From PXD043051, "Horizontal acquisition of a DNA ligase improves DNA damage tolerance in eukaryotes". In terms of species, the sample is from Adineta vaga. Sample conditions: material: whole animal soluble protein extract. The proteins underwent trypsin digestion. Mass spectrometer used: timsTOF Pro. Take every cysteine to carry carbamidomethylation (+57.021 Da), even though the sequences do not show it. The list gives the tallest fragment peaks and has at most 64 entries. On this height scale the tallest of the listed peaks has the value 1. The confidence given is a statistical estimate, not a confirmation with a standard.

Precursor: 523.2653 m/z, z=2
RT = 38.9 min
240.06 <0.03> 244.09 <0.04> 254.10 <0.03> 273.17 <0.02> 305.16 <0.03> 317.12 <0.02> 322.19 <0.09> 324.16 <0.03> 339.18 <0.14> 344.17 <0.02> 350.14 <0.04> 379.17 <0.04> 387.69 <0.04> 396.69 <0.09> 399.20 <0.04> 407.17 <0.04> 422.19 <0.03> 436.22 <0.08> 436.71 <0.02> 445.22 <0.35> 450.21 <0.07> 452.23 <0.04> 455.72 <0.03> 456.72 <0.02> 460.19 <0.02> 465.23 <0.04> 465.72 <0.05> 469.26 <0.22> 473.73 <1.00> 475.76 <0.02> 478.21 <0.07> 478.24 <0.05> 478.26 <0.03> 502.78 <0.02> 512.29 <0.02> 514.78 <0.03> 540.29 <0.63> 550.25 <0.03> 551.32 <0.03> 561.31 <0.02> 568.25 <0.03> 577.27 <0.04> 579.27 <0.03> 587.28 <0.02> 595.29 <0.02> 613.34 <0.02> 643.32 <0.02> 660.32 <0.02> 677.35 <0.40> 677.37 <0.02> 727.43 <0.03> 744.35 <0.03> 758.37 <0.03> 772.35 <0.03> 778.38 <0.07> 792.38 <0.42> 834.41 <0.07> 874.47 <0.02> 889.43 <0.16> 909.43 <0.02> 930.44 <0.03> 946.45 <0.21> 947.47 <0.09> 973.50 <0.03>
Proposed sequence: VGPDHAFFR
Reliability: confident
Formula: C49H68N14O12
Theoretical neutral mass: 1044.5141 Da
Mass error: +1.8 ppm
Share of listed intensity explained: 74%
Bonds covered: 8 of 8
Cleavage: one end was not made by the enzyme
Residues whose order the peaks leave open: none
Interpreted peaks: 322.19 = y2; 469.26 = y3; 540.29 = y4; 677.35 = y5; 339.18 = y5++; 792.38 = y6; 396.69 = y6++; 889.43 = y7; 445.22 = y7++; 946.45 = y8; 473.73 = y8++; 577.27 = b6; 436.22 = b8++; 305.16 = y2-NH3; 452.23 = y3-NH3; 660.32 = y5-NH3; 387.69 = y6-H2O++; 436.71 = y7-NH3++; 350.14 = internal PDH; 407.17 = internal GPDH; 568.25 = internal PDHAF